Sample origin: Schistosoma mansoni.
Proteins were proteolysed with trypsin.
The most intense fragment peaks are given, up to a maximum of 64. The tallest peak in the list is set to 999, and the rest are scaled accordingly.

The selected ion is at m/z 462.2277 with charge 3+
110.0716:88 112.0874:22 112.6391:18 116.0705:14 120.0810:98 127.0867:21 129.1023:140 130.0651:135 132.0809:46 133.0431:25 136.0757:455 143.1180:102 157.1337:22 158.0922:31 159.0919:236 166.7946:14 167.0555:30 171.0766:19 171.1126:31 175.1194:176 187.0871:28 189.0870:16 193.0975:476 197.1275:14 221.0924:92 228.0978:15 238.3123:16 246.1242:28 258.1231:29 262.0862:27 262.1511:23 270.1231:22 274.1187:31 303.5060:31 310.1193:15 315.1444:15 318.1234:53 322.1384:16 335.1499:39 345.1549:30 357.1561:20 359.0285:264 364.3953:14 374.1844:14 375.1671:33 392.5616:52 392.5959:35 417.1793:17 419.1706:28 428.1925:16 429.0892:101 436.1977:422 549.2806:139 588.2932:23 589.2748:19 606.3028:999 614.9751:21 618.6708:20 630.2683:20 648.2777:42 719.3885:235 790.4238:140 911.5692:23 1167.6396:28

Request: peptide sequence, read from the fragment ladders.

The precursor has m/z 462.2277 and charge 3+, which gives a neutral mass of 1383.661 Da.

The y series goes from the C-terminus, and its starting value is water plus a proton (19.018):
y1 175.1194: +156.1016 = R
y2 335.1499: +160.0305 = C(+57.02)
y3 436.1977: +101.0478 = T
y4 549.2806: +113.0829 = L/I
y5 606.3028: +57.0222 = G
y6 719.3885: +113.0857 = L/I
y7 790.4238: +71.0353 = A
From the final y ion to the whole peptide (MH+): 594.24 = an open gap

b-ion series, N-terminus onward, starting at 1.007 (a proton):
b2 221.0924: +220.0851 = a gap that may be G + Y (this step gives no order)
b3 322.1384: +101.0460 = T

Given the precursor mass, the b ion at 322.1384 and the y ion at 790.4238 break bonds that are 273.11 apart: a gap that may be C(+57.02) + L/I, or S + W (this step gives no order)

So far the sequence reads <gap 220.0851>T<gap 273.11>ALGLTC[Carbamidomethyl]R, with masses in place of the unread parts. Any L could be I.

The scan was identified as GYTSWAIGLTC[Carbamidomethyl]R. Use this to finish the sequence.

- GY: calculated 220.085, observed 220.0851
- SW: calculated 273.111, observed 273.11
Total: 1383.661 Da calculated, 1383.661 Da from the precursor.

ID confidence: firm
Matched peaks: 606.3028: y5 | 193.0975: a2 | 136.0757: Imm-Y | 436.1977: y3 | 159.0919: Imm-W | 719.3885: y6 | 175.1194: y1 | 790.4238: y7 | 549.2806: y4 | 143.1180: int(IG-28) | 221.0924: b2 | 318.1234: y2-17 | 648.2777: b6-18 | 335.1499: y2 | 375.1671: int(TSW) | 171.1126: int(IG) | 158.0922: y1-17 | 274.1187: int(SW) | 345.1549: int(SWA) | 258.1231: int(WA) | 419.1706: y3-17 | 246.1242: int(SW-28) | 262.0862: int(TC[Carbamidomethyl]) | 133.0431: Imm-C(cam) | 588.2932: y5-18 | 112.0874: Imm-R-17 | 357.1561: int(TSW-18) | 589.2748: y5-17 | 171.0766: int(TS-18) | 322.1384: b3 | 189.0870: int(TS)